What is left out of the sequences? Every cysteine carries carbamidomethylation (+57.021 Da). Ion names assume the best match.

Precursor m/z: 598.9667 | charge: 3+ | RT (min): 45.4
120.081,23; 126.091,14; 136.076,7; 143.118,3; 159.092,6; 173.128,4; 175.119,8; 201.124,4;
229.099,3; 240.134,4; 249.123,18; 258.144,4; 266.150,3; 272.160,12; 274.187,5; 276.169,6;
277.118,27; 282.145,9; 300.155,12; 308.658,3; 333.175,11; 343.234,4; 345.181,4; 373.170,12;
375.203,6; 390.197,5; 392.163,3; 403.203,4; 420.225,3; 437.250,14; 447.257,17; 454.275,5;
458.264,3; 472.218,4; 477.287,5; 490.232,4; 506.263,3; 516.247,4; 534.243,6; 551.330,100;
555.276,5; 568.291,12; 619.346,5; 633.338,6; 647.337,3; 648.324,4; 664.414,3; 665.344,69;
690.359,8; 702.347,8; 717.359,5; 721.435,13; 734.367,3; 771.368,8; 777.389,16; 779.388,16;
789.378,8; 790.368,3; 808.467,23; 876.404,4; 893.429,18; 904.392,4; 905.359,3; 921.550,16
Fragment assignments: 175.119 y1 +R; 274.187 y2 +V; 437.250 y3 +Y; 568.291 y4 +M; 665.344 y5 +P; 333.175 y5(2+); 779.388 y6 +N; 390.197 y6(2+); 893.429 y7 +N; 300.155 b2 +(+42.01)-KE; 555.276 b5 +PTG; 702.347 b6 +F; 789.378 b7 +S; 420.225 y3-17; 876.404 y7-17; 282.145 b2-18; 771.368 b7-18; 143.118 a1; 272.160 a2; 173.128 int SL-28; 201.124 int SL; 229.099 int PM; 392.163 int PMY; 490.232 int PTGFS; 120.081 Imm-F; 136.076 Imm-Y
ID: (+42.01)-KEPTGFSLNNPMYVR (99%)
PTMs: acetylation on the N-terminus; Calculated monoisotopic mass: 1793.8771 Da; Matched intensity: 42%; Bond coverage: 11 of 14; From protein: Stabilizer of axonemal microtubules 4 (SAXO4, Q7Z5V6); Protein positions: 316-330; Protein's organism: Homo sapiens; Measured neutral mass: 1793.878 Da; Order not shown by the fragments: K1-E2, P3-G5

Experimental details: The sample under study is from Homo sapiens. Proteolysis was carried out with trypsin. Fragmentation method: HCD.